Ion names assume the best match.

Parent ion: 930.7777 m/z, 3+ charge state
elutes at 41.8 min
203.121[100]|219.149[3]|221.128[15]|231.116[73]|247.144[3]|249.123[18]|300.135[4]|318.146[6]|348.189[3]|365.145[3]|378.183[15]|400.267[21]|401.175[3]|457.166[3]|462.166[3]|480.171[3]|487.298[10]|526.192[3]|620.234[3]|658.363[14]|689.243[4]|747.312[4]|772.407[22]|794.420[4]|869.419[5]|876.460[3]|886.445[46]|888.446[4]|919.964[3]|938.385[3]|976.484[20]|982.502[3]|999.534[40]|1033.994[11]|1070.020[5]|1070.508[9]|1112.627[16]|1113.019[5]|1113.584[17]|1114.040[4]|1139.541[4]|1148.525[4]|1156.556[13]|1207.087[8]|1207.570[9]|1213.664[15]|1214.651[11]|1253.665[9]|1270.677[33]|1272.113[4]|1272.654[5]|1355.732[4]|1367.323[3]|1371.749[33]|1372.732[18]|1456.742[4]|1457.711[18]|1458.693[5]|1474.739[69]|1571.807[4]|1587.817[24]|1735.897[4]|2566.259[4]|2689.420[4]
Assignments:
y3: 400.267
y4: 487.298
y6: 658.363
y7: 772.407
y8: 886.445
y9: 999.534
y10: 1112.627
y11: 1213.664
y12: 1270.677
y13: 1371.749
y14: 1474.739
y15: 1587.817
y15^2: 794.420
y19^2: 976.484
y20^2: 1033.994
y22^2: 1113.019
y23^2: 1156.556
y24^2: 1207.087
b2: 231.116
b3: 378.183
y8-17: 869.419
y9-17: 982.502
y12-17: 1253.665
y14-18: 1456.742
y14-17: 1457.711
y25-17^2: 1272.113
a2: 203.121
VF-28 internal: 219.149
FT-28 internal: 221.128
VF internal: 247.144
FT internal: 249.123
ICT-18 internal: 300.135
ICT internal: 318.146
VFT internal: 348.189
GGSY internal: 365.145
Hits:
  MVFTSSADGGSYICTGTLLNNGNSPKR - near certain
PTMs: none
Formula: C117H188N34O41S2
Theoretical neutral mass: 2789.3113 Da
Intensity explained: 82%
Residues whose order the peaks leave open: M1-V2, S6-A7, G9-Y12, G22-N23, P25-R27

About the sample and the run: Digestion of the proteins employed trypsin. Spectra were recorded on Q Exactive using HCD fragmentation.